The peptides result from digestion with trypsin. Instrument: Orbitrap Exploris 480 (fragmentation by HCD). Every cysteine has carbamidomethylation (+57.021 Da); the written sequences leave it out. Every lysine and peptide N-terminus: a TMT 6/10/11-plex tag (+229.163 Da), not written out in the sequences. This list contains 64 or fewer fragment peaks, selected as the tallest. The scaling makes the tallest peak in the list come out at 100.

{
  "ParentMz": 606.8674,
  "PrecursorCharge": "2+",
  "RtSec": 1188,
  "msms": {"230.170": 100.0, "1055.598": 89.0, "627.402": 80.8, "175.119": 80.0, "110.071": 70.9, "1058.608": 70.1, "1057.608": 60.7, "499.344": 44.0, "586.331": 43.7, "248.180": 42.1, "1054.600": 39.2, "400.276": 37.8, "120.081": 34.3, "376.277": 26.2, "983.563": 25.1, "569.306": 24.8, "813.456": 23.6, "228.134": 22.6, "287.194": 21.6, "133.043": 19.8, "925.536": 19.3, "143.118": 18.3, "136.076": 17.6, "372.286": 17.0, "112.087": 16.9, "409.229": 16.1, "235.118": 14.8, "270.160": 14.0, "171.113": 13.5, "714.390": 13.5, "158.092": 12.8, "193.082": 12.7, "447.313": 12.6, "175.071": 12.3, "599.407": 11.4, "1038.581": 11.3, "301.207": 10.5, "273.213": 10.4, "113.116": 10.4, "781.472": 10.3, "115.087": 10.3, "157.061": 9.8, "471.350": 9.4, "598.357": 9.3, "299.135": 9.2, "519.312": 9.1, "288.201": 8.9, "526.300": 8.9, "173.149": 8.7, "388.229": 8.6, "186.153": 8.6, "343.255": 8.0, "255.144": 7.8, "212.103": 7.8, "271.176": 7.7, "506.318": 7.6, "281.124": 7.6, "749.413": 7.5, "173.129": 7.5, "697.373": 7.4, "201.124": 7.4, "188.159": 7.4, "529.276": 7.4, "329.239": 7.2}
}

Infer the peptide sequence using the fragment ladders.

At charge 2+, a precursor m/z of 606.8674 gives a neutral mass of 1211.720 Da.

Series: y; read from: C-terminus; start: water plus a proton (19.018):
y1 175.119: +156.101 = R
y2 288.201: +113.082 = L/I
y(n) 586.331: +298.130 = residues left unassigned
y(n) 714.390: +128.059 = Q
y(n) 813.456: +99.066 = V
What remains between the final y ion and the whole peptide (MH+)? 399.27 = maybe A + V, or G + L/I, after taking off the terminal +229.16; order not shown

Reading from the N-terminal end, the b series starts at a proton (1.007):
b1 287.194: +286.187 = G with the terminal +229.16
b2 400.276: +113.082 = L/I
b3 499.344: +99.068 = V
b4 627.402: +128.058 = Q
b6 781.472: +154.070 = maybe G + P; order not shown
b8 925.536: +144.064 = maybe G + S; order not shown
MH+ less water exceeds the last b ion by 269.18, corresponding to maybe L/I + R; order not shown

That gives GLVQ<gap 154.070><gap 144.064>LR; these steps do not settle the rest. L stands for leucine or isoleucine, which have the same mass.

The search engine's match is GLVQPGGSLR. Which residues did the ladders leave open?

154.070: PG, 154.074 by calculation
144.064: GS, 144.053 by calculation
The whole peptide comes to 1211.719 Da, against 1211.720 measured.

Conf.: confident
Peak identities:
| m/z | ion |
|---|---|
| 112.087 | Imm-R-NH3 |
| 158.092 | y(1)-NH3 |
| 175.119 | y(1) |
| 212.103 | internal PGG |
| 230.170 | intact tag |
| 271.176 | y(2)-NH3 |
| 287.194 | b(1) |
| 288.201 | y(2) |
| 299.135 | internal PGGS |
| 400.276 | b(2) |
| 471.350 | a(3) |
| 499.344 | b(3) |
| 569.306 | y(6)-NH3 |
| 586.331 | y(6) |
| 598.357 | parent-NH3 2+ |
| 599.407 | a(4) |
| 627.402 | b(4) |
| 714.390 | y(7) |
| 781.472 | b(6) |
| 813.456 | y(8) |
| 925.536 | b(8) |